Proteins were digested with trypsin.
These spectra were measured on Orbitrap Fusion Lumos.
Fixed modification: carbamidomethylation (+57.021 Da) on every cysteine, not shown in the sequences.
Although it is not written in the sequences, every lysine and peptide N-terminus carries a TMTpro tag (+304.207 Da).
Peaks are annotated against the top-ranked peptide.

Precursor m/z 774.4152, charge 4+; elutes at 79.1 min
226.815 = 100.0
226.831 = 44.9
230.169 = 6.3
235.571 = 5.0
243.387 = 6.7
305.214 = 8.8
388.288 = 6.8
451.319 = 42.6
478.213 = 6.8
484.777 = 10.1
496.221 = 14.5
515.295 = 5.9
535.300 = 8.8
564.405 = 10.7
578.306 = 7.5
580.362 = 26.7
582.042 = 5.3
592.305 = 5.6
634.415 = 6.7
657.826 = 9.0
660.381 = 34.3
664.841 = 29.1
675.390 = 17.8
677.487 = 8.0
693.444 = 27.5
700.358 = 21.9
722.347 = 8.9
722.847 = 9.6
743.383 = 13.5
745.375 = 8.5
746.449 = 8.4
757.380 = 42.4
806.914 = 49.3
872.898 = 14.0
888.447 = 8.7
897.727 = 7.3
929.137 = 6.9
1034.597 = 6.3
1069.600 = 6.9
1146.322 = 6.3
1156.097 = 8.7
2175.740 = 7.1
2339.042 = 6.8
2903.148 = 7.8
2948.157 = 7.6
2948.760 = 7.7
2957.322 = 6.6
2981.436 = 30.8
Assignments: y1 +K at 451.319 | y2 +E at 580.362 | y3 +L at 693.444 | y9++ at 660.381 | b6++ at 484.777 | b7 +T at 1069.600 | b7++ at 535.300 | b10++ +GSD at 664.841 | b11++ +A at 700.358 | b12++ +N at 757.380 | b13++ +V at 806.914 | b14++ +Y at 888.447 | intact tag at 305.214
Peptide call: QLGHEVTGSDANVYPPMSTLLEK
Reliability: 90%
Competing matches: -
Modifications: only the fixed ones; Molecular formula: C124[13C]14H222N30[15N]4O43S; Calculated mass: 3093.6302 Da; Error: +0.5 ppm; Intensity explained: 42%; Cleavages seen: 10 of 22; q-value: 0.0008; Neutral mass: 3093.632 Da; Order not fixed by the main ion series: Q1-V6, G8-D10, P15-L20